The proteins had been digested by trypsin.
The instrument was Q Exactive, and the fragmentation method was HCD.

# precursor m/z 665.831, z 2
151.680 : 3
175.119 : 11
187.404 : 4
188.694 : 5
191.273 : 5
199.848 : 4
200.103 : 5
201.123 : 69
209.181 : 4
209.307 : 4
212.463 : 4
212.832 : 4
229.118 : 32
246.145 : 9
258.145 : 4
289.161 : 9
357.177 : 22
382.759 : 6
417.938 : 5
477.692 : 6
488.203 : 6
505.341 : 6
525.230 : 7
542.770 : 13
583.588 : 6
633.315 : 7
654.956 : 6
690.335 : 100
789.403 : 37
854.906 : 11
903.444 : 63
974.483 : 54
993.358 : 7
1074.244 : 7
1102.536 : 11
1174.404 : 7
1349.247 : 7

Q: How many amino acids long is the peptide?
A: 12 residues.

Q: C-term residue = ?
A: Arginine, symbol R.

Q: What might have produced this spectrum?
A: DLQANVGNMVNR
Assignment confidence: 0.99

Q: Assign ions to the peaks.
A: 175.119 (y1) | 200.103 (QA internal) | 201.123 (a2) | 229.118 (b2) | 289.161 (y2) | 357.177 (b3) | 525.230 (b5-NH3) | 633.315 (y5) | 690.335 (y6) | 789.403 (y7) | 903.444 (y8) | 974.483 (y9) | 1102.536 (y10)